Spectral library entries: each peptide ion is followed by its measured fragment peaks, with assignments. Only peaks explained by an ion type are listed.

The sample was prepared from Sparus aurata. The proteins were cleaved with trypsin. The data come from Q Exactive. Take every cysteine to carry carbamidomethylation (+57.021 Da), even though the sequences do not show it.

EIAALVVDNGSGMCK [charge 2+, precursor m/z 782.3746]
129.1017;0.89 = y1-H2O
130.0856;0.55 = y1-NH3
147.1121;1.00 = y1
215.1378;0.58 = a2
225.1217;0.21 = b2-H2O
243.1325;0.29 = b2
296.1587;0.30 = b3-H2O
314.1686;0.23 = b3
367.1955;0.27 = b4-H2O
385.2050;0.32 = b4
868.3235;0.21 = y8
967.3918;0.47 = y9
1066.4591;0.40 = y10
Match confidence: 99%

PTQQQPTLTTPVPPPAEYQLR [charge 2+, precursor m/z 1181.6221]
175.1185;0.05 = y1
257.1229;0.10 = internal-QQ
294.1807;0.06 = internal-PVP
309.1540;0.13 = b3-H2O
327.1639;0.13 = b3
395.2271;0.05 = internal-TPVP
438.1970;0.05 = b4-NH3
455.2217;0.15 = b4
565.2722;0.07 = b5-H2O
566.2566;0.11 = b5-NH3
579.3242;0.11 = y4
583.2814;0.39 = b5
781.3784;0.05 = b7
876.4490;0.14 = y7
894.4614;0.05 = b8
973.5056;0.13 = y8
1053.5333;0.09 = y9-NH3
1070.5585;1.00 = y9
1266.6788;0.55 = y11
1292.6766;0.07 = b12
1367.7303;0.17 = y12
1468.7711;0.25 = y13
1762.9363;0.05 = y16-NH3
1779.9561;0.64 = y16
Match confidence: 99%